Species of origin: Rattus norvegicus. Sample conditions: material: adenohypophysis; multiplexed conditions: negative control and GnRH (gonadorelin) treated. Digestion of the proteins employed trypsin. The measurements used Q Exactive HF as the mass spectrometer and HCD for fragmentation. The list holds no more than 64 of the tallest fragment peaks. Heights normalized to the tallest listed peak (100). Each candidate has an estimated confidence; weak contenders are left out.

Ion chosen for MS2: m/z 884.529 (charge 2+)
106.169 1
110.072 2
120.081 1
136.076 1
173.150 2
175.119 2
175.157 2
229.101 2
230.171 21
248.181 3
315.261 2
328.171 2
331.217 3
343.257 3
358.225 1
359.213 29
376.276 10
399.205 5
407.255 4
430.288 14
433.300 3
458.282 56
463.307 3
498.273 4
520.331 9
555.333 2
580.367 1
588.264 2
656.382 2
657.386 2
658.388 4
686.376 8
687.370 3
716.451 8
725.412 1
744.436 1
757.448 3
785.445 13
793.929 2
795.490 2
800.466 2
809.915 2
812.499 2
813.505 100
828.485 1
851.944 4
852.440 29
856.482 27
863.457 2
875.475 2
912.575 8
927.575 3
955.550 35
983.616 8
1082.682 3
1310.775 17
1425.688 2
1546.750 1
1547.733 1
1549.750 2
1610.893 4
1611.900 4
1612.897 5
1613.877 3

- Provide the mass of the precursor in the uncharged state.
  Computed: 1767.043 Da. Method: (m/z − 1.00728) × 2.

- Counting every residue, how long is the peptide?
  Length: 13 residues.

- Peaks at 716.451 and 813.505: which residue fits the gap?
  That is a gap of 97.054, so it matches proline (P) (residue mass 97.053).

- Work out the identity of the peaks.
  376.276 (y1), 463.307 (y2), 520.331 (y3), 716.451 (y5), 813.505 (y6), 407.255 (y6++), 912.575 (y7), 983.616 (y8), 1082.682 (y9), 1310.775 (y11), 359.213 (b1), 458.282 (b2), 555.333 (b3), 686.376 (b4), 785.445 (b5), 856.482 (b6), 955.550 (b7), 795.490 (y6-H2O), 331.217 (a1), 430.288 (a2), 757.448 (a5), 828.485 (a6), 229.101 (internal PM), 328.171 (internal VPM), 399.205 (internal PMVA), 498.273 (internal PMVAV), 230.171 (whole tag)

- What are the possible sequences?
  (+229.16)-EVPMVAVPPVGSK(+229.16) (almost certain, 99%)

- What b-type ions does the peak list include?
  b1, b2, b3, b4, b5, b6 and b7.

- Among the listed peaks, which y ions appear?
  y1, y2, y3, y5, y6, y7, y8, y9 and y11.